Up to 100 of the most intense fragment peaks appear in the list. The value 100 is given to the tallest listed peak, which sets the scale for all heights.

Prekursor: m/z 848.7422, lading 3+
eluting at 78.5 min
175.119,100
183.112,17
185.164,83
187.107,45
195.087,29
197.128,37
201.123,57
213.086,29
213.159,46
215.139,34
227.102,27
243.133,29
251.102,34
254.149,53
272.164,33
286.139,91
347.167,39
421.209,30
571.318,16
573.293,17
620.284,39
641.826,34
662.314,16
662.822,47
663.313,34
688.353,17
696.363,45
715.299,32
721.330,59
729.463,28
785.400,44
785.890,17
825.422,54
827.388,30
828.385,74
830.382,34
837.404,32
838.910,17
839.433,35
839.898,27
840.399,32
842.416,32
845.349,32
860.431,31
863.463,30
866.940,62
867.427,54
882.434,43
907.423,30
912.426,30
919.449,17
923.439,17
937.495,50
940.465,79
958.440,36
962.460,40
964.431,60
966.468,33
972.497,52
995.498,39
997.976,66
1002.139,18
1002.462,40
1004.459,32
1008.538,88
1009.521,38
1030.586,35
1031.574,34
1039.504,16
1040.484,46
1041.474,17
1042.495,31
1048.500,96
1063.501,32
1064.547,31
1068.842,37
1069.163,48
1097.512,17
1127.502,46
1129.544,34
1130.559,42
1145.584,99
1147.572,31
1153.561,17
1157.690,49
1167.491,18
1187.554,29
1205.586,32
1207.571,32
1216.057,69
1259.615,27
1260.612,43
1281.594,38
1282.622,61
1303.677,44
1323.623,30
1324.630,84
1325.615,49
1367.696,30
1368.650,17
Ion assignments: 175.12 [y1]; 286.14 [b3]; 573.29 [y10++]; 641.83 [y11++]; 785.40 [y14++]; 866.94 [y15++]; 937.50 [y8]; 940.47 [y16++]; 997.98 [y17++]; 1008.54 [y9]; 1039.50 [y18-H2O++]; 1048.50 [y18++]; 1145.58 [y10]; 1187.55 [y20++]; 1216.06 [y21++]
Likeliest peptide: IGDYTDFYSSIHHATNVGIMFR
Estimated probability: 90%
Competing matches: nothing close
Modifications: none; Molecular formula: C115H166N30O34S; Monoisotopic mass: 2543.1903 Da; Precursor mass error: +5.7 ppm; Matched intensity: 23%; Bonds covered: 13 of 21; Residues whose order the peaks leave open: S9-I11, T15-F21

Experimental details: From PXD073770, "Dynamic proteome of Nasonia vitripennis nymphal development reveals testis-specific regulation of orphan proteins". In terms of species, the sample is from Nasonia vitripennis. Protein digestion was performed with trypsin. Instrument = Q Exactive HF.